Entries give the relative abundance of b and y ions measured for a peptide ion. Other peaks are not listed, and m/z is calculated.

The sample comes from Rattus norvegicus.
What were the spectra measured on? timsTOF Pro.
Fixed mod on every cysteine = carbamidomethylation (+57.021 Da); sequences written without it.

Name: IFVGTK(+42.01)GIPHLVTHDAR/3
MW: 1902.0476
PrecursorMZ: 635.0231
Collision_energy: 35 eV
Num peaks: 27
246.156 119 y2
261.160 417 b2
360.228 91 b3
361.183 95 y3
417.250 55 b4
474.754 212 y8++
498.242 203 y4
523.281 560 y9++
579.823 123 y10++
599.290 368 y5
608.333 143 y11++
688.403 77 b6
693.386 240 y12++
698.358 187 y6
743.910 109 y13++
745.424 77 b7
772.421 999 y14++
811.442 217 y7
821.955 946 y15++
864.975 91 b16++
895.489 285 y16++
948.501 63 y8
1045.554 707 y9
1092.620 60 b10
1158.638 13 y10
1215.659 74 y11
1543.834 49 y14

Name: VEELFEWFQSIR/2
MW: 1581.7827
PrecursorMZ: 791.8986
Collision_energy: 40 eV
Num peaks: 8
358.161 593 b3
471.245 966 b4
650.362 999 y5
747.356 472 b6
836.441 472 y6
965.484 406 y7
1112.552 252 y8
1483.722 362 y11

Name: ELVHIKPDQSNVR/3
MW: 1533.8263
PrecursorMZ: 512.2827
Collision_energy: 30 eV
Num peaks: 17
274.187 916 y2
408.204 575 y7++
472.251 591 y8++
475.262 849 y4
479.261 583 b4
528.793 391 y9++
592.345 475 b5
597.323 766 y10++
603.321 849 y5
631.330 699 b11++
646.857 616 y11++
703.399 575 y12++
718.348 558 y6
815.401 999 y7
817.493 541 b7
943.496 266 y8
1056.580 275 y9

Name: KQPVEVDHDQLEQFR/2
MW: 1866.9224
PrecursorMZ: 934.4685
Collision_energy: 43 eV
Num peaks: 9
450.246 341 y3
579.289 212 y4
692.373 262 y5
796.420 200 b7
933.479 258 b8
935.458 999 y7
1048.506 133 b9
1072.517 175 y8
1187.544 175 y9

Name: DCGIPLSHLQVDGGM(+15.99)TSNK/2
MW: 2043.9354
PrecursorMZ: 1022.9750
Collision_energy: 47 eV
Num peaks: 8
333.086 999 b3
446.170 540 b4
449.235 520 y4
710.314 184 y7
825.341 632 y8
924.409 581 y9
1052.468 989 y10
1335.636 489 b12

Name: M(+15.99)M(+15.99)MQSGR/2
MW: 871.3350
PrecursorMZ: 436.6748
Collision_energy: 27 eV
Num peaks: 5
295.078 632 b2
319.172 235 y3
447.231 718 y4
578.271 999 y5
725.307 115 y6

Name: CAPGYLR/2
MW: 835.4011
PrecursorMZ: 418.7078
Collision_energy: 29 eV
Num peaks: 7
232.075 70 b2
288.203 43 y2
329.128 38 b3
451.266 76 y3
508.288 332 y4
605.341 999 y5
676.378 213 y6